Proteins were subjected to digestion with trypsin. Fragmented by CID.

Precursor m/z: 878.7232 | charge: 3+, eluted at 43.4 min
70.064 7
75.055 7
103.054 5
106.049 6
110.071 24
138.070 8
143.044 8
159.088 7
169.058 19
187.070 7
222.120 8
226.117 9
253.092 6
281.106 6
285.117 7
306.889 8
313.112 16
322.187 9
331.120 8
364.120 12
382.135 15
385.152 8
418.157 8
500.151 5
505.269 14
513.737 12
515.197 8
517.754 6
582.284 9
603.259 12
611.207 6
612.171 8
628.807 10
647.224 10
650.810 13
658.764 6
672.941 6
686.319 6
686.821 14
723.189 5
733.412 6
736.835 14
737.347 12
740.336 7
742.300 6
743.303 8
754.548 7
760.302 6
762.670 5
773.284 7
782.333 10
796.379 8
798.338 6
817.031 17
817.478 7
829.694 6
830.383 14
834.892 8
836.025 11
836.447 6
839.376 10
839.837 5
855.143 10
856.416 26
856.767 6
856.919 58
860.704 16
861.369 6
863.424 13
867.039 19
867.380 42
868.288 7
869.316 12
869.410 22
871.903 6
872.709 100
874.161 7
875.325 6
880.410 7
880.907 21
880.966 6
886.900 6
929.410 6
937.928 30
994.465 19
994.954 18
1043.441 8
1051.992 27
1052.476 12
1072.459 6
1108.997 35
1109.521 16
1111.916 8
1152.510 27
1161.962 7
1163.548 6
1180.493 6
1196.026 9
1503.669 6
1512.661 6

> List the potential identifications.
EGGSSNDIDTWTAHHYTQESAATR
Probability correct: 99%

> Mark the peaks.
872.709 = precursor-H2O+++ | 1108.997 = y19++ | 937.928 = y16++ | 1051.992 = y18++ | 1152.510 = y20++ | 110.071 = imm(H) | 169.058 = b2-H2O | 994.465 = y17++ | 313.112 = b4-H2O | 505.269 = y5 | 736.835 = y13++ | 650.810 = y11++ | 863.424 = y8 | 513.737 = y9++ | 647.224 = b7 | 582.284 = y10++ | 1196.026 = y21++ | 418.157 = b5 | 331.120 = b4 | 187.070 = b2 | 880.410 = y15++ | 742.300 = b8-H2O | 871.903 = y15-NH3++ | 686.319 = y12++ | 929.410 = y16-NH3++ | 875.325 = b9 | 1163.548 = y10 | 760.302 = b8

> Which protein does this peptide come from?
Uncharacterized protein (BM92_12045, M0IRM1), residues 146 to 169 (not unique: other genes encoding it, 1).